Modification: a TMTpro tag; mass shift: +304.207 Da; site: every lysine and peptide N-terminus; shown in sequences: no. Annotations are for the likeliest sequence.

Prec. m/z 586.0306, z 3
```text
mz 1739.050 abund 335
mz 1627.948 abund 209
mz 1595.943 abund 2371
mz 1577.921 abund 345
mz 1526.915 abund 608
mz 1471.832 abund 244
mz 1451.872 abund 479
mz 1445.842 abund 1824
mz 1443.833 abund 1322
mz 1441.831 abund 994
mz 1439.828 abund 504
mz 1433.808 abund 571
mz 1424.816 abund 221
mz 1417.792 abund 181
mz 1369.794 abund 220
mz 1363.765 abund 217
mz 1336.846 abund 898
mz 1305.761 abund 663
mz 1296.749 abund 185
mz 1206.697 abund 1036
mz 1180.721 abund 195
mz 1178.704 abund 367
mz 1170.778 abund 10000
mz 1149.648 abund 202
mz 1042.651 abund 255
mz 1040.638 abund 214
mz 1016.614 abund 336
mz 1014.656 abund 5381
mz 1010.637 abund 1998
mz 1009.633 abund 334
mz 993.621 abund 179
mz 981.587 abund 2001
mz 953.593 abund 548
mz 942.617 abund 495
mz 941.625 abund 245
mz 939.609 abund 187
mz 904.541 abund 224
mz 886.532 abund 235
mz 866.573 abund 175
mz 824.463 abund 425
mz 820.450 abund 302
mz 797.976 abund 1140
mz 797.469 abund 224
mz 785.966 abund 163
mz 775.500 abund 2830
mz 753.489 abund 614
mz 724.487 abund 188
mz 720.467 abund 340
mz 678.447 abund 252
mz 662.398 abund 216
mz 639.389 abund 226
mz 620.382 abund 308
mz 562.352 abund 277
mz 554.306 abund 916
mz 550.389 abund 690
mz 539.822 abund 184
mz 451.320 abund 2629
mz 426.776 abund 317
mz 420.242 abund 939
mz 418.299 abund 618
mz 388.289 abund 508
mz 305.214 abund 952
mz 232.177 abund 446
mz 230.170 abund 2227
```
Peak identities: 305.214 = cleaved tag, 420.242 = b1, 451.320 = y1, 539.822 = b4++, 678.447 = y3, 775.500 = y4, 953.593 = a3, 981.587 = b3, 1305.761 = b6, 1336.846 = y6
Candidate peptides:
#1 DEKPINK (prob. 65%)
#2 DKEPINK (prob. 15%)
The peaks leave doubt about the order of one residue pair.
Precursor neutral mass: 1755.070 Da

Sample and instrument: Sample: Mus musculus. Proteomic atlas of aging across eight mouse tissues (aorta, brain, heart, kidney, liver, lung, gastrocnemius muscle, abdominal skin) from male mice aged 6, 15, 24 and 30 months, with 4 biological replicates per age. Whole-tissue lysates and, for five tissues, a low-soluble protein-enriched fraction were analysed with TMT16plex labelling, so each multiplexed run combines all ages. Sample details: strain: C57BL/6J; genotype: wild type; mixed in run: ages 6, 15, 24 and 30 months. Proteolysis: trypsin. What were the spectra measured on? Orbitrap Fusion Lumos.